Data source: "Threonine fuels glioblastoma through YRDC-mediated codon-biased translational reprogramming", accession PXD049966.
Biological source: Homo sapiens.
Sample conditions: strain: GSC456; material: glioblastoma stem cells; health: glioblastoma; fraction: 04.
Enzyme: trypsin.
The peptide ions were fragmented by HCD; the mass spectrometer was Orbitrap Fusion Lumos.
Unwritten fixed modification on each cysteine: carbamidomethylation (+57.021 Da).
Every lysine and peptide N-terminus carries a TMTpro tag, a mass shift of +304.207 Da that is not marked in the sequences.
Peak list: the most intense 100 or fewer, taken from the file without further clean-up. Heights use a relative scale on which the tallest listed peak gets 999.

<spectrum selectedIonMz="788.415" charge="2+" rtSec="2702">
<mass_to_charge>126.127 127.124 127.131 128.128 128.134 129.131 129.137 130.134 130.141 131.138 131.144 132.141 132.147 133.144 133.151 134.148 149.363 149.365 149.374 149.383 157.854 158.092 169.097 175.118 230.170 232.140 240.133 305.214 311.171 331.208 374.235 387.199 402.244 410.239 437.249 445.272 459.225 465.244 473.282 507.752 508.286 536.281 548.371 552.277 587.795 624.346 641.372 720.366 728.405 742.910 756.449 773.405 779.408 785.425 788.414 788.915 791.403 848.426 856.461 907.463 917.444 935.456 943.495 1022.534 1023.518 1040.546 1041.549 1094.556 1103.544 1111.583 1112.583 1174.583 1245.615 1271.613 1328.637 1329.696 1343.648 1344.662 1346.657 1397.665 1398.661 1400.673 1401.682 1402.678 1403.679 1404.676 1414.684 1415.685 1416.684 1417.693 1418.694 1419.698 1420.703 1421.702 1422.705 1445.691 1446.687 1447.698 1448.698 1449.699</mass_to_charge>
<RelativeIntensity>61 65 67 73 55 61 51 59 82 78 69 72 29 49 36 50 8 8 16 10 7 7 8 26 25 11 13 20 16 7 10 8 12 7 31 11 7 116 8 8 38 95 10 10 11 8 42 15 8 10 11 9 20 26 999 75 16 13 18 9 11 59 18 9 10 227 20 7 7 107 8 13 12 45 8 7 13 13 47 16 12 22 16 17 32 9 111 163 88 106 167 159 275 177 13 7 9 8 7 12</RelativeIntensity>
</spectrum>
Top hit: CAPSAGSPAAAVGR
Confidence: near certain
Chemical formula: C59[13C]7H111N19[15N]2O21S | Theoretical neutral mass: 1574.8160 Da | Matched intensity: 64% | Bonds covered: 12 of 13 | Protein: 7SK snRNA methylphosphate capping enzyme (MEPCE, Q7L2J0) | Residues: 54-67 | Organism: Homo sapiens
What each peak is: 175.12 (y1), 232.14 (y2), 331.21 (y3), 402.24 (y4), 473.28 (y5), 641.37 (y7), 728.41 (y8), 785.43 (y9), 856.46 (y10), 943.50 (y11), 1040.55 (y12), 1111.58 (y13), 465.24 (b1), 536.28 (b2), 720.37 (b4), 791.40 (b5), 848.43 (b6), 935.46 (b7), 1103.54 (b9), 1174.58 (b10), 1245.62 (b11), 158.09 (y1-NH3), 624.35 (y7-NH3), 1022.53 (y12-H2O), 1023.52 (y12-NH3), 1094.56 (y13-NH3), 917.44 (b7-H2O), 437.25 (a1), 508.29 (a2), 907.46 (a7), 779.41 (prec-H2O++), 788.41 (prec++), 169.10 (int AP), 240.13 (int PAA), 311.17 (int PAAA), 410.24 (int PAAAV), 305.21 (tag ion), 126.13 (reporter), 127.12 (reporter), 127.13 (reporter), 128.13 (reporter), 128.13 (reporter), 129.13 (reporter), 129.14 (reporter), 130.13 (reporter), 130.14 (reporter), 131.14 (reporter), 131.14 (reporter), 132.14 (reporter), 132.15 (reporter), 133.14 (reporter), 133.15 (reporter), 134.15 (reporter), 788.92 (prec++ 13C), 1041.55 (y12 13C), 1112.58 (y13 13C)